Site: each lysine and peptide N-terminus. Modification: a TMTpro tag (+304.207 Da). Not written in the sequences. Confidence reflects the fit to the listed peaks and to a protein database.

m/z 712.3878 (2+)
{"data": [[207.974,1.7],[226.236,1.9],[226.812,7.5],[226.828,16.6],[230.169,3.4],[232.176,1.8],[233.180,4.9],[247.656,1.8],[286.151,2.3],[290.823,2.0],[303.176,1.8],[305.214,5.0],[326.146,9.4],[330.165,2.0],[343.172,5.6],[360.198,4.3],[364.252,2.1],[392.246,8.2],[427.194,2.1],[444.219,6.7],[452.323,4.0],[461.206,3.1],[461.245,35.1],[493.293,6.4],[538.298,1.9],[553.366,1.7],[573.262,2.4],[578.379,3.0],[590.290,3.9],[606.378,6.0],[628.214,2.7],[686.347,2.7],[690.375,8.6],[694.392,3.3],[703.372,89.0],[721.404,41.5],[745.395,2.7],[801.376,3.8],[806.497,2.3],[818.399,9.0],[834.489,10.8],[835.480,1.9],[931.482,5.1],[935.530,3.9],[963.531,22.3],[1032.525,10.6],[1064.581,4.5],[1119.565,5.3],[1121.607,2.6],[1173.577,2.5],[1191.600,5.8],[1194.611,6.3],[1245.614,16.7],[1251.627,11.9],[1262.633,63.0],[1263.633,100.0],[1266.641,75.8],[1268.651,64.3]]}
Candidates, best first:
1) STLDLETGQR - 99%
Modified residues: only the fixed ones
Elemental formula: C53[13C]7H103N15[15N]2O22
Error: -2.0 ppm
Cleavages seen: 8 of 9
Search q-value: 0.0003
Source protein: Sensory/regulatory protein RpfC (Bd3430, Q6MHV5)
Species: Bdellovibrio bacteriovorus
Order not shown by the fragments: Q9-R10
Explained peaks: 303.176 -> y2 | 360.198 -> y3 | 461.245 -> y4 | 590.290 -> y5 | 703.372 -> y6 | 818.399 -> y7 | 931.482 -> y8 | 1032.525 -> y9 | 392.246 -> b1 | 493.293 -> b2 | 606.378 -> b3 | 721.404 -> b4 | 834.489 -> b5 | 963.531 -> b6 | 1064.581 -> b7 | 1121.607 -> b8 | 286.151 -> y2-NH3 | 343.172 -> y3-NH3 | 444.219 -> y4-NH3 | 573.262 -> y5-NH3 | 686.347 -> y6-NH3 | 801.376 -> y7-NH3 | 364.252 -> a1 | 578.379 -> a3 | 806.497 -> a5 | 935.530 -> a6 | 330.165 -> internal TLD | 305.214 -> cleaved tag

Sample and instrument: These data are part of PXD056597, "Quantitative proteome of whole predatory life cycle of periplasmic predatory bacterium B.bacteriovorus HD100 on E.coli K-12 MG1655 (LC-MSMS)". This one is from Bdellovibrio bacteriovorus HD100. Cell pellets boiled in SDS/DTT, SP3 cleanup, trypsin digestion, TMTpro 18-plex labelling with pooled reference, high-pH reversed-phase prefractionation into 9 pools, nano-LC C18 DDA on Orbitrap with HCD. Digestion: trypsin. Acquired on Orbitrap Fusion Lumos.